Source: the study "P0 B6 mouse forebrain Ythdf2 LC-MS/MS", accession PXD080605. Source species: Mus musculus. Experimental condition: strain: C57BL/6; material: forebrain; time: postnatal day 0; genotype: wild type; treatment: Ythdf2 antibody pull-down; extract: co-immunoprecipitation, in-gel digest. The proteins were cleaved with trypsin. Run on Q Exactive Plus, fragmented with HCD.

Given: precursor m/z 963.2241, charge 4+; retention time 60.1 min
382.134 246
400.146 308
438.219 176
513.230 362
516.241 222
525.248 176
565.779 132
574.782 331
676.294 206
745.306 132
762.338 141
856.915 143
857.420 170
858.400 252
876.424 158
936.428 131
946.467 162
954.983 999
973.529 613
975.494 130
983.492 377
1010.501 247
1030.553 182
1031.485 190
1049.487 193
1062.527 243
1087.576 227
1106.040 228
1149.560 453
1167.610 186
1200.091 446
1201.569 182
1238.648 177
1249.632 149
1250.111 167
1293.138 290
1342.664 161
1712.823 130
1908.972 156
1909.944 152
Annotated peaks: nothing assigned
Leading candidate: unknown